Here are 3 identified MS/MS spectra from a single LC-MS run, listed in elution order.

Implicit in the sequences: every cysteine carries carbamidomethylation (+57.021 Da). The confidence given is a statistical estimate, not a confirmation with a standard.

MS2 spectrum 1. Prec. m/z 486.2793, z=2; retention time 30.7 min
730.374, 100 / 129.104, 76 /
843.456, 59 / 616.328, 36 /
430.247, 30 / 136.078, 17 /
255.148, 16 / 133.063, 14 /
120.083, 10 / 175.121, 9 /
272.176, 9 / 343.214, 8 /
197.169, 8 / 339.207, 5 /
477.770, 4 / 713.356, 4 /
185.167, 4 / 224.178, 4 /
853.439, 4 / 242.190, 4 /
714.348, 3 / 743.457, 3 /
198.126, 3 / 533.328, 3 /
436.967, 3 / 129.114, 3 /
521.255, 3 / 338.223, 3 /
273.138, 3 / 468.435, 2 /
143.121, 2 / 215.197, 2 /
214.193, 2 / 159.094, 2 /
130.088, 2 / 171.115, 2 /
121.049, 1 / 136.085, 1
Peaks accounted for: y(1) +R at 175.121, y(2) +P at 272.176, y(3) +A at 343.214, y(4) +S at 430.247, y(5) +W at 616.328, y(6) +N at 730.374, y(7) +L at 843.456, b(2) +KL at 242.190, y(2)-NH3 at 255.148, b(2)-H2O at 224.178, b(3)-H2O at 338.223, b(3)-NH3 at 339.207, a(2) at 214.193, prec-NH3++ at 477.770, imm W at 159.094
Proposed peptide: KLNWSAPR
ID confidence: 99%
Other possibilities: -
Chemical formula: C44H70N14O11

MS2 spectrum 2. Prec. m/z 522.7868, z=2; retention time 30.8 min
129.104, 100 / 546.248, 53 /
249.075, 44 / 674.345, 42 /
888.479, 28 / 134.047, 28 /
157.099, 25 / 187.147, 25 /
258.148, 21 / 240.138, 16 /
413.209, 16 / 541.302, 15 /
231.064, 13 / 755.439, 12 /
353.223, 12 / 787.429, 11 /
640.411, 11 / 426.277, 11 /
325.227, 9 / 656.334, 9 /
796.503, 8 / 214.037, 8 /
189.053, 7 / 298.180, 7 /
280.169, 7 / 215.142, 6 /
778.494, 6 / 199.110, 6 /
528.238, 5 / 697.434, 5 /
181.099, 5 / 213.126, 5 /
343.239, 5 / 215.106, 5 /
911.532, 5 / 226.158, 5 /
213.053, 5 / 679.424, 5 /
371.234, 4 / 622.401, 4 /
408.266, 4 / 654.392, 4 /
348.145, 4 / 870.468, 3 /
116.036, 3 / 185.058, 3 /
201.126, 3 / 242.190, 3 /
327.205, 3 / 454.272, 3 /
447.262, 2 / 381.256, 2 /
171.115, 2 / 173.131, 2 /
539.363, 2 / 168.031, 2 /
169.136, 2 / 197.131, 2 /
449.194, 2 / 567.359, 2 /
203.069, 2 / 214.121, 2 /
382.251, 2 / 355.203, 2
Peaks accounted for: y(1) +D at 134.047, y(2) +D at 249.075, y(3) +V at 348.145, y(4) +T at 449.194, y(5) +P at 546.248, y(6) +K at 674.345, y(7) +I at 787.429, y(8) +T at 888.479, b(2) +GV at 157.099, b(3) +T at 258.148, b(4) +I at 371.234, b(7) +KPT at 697.434, b(8) +V at 796.503, b(9) +D at 911.532, y(1)-H2O at 116.036, y(2)-H2O at 231.064, y(5)-H2O at 528.238, y(6)-H2O at 656.334, y(8)-H2O at 870.468, b(3)-H2O at 240.138, b(4)-H2O at 353.223, b(7)-H2O at 679.424, b(8)-H2O at 778.494, b(9)-H2O++ at 447.262, a(2) at 129.104, a(4) at 343.239, PT-CO internal at 171.115, VT-CO internal at 173.131, PT-H2O internal at 181.099, TI-CO internal at 187.147, TI-H2O internal at 197.131, PT internal at 199.110, VT internal at 201.126, VD internal at 215.106, TI internal at 215.142, KP internal at 226.158, IK internal at 242.190, PTV-H2O internal at 280.169, PTV internal at 298.180, KPT internal at 327.205, PTVD internal at 413.209, KPTV internal at 426.277
Proposed peptide: GVTIKPTVDD
ID confidence: 99%
Other possibilities: -
Chemical formula: C45H77N11O17

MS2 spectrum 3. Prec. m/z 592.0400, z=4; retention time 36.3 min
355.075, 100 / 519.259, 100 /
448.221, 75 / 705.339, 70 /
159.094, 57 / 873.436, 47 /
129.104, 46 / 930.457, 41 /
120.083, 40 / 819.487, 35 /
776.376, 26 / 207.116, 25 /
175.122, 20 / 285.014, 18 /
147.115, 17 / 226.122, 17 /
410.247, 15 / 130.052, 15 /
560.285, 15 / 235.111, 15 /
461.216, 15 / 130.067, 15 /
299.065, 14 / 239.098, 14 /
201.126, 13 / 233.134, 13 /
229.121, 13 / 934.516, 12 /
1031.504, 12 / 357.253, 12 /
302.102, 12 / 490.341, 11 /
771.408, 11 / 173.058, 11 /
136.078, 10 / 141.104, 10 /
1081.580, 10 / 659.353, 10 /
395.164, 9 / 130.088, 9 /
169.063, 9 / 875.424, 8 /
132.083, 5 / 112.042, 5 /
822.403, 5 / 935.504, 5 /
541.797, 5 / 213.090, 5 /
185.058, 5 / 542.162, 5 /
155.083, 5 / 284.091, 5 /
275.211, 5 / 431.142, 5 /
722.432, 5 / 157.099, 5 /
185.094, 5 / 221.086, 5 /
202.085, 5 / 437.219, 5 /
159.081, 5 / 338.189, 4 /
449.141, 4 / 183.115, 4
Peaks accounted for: y(1) +R at 175.122, y(4) +GSE at 448.221, y(5) +A at 519.259, y(6) +W at 705.339, y(7) +A at 776.376, y(8) +P at 873.436, y(8)++ at 437.219, y(9) +G at 930.457, y(10) +T at 1031.504, b(7) at 771.408, b(2)-NH3 at 226.122, b(16)-NH3++ at 822.403, GP internal at 155.083, DG internal at 173.058, IS-H2O internal at 183.115, IS internal at 201.126, SN internal at 202.085, SF-CO internal at 207.116, SF internal at 235.111, imm F at 120.083, imm W at 159.094
Proposed peptide: NKKDDGISFSNQTGPAWAGSER
ID confidence: 90%
Other possibilities: -
Chemical formula: C100H153N31O36

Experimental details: The sample was prepared from Homo sapiens. The method of fragmentation was HCD.